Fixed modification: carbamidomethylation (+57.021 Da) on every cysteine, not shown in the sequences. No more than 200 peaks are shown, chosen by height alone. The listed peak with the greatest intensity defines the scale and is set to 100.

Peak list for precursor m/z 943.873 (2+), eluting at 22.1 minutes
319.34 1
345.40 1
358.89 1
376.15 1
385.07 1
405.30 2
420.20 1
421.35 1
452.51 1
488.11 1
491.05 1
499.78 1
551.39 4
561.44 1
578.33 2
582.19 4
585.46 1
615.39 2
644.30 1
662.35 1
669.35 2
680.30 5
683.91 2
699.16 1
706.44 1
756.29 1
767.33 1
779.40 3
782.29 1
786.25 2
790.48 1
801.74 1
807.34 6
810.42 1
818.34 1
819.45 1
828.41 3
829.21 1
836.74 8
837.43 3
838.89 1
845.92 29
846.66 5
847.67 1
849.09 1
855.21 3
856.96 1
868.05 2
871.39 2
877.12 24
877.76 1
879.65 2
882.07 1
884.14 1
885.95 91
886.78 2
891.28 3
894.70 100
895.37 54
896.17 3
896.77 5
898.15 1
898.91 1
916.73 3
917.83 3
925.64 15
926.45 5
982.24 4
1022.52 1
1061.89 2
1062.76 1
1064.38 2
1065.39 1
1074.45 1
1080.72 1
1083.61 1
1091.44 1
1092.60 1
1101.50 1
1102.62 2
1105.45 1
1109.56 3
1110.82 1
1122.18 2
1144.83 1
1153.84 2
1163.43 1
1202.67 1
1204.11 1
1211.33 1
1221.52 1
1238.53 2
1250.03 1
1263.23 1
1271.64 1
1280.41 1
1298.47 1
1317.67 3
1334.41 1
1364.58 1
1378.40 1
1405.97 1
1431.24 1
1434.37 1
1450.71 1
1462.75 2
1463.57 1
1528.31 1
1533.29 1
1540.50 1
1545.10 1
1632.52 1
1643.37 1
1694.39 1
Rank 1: S[Phospho]RTGS[Phospho]ESSQTGASATSGR
Confidence: 60%
Other possibilities: SRT[Phospho]GS[Phospho]ESSQTGASATSGR 20%; S[Phospho]RT[Phospho]GSESSQTGASATSGR 10%
These differ only in where the modification sits.
From protein: Eukaryotic translation initiation factor 4B (Eif4b, Q8BGD9) | Precursor neutral mass: 1885.731 Da
Fragment annotation (best match): b5-H3PO4 at 551.39 | y6 at 578.33 | b6-H3PO4 at 680.30 | b7-H3PO4 at 767.33 | b16-H3PO4 2+ at 779.40 | y9 at 807.34 | b16 2+ at 828.41 | a7 at 837.43 | precursor-H3PO4 2+ at 894.70 | b9-H3PO4 at 982.24 | y12 at 1109.56

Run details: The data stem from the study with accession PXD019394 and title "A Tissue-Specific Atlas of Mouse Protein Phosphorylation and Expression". Material from Mus musculus was analysed. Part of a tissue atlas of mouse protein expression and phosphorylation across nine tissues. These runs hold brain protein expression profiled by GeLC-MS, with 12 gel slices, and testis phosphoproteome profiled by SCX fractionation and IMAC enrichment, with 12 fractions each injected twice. Protein digestion was performed with trypsin. Acquisition details: instrument LTQ Orbitrap, fragmentation CID. The fragment scans are low resolution (about ±0.5 m/z).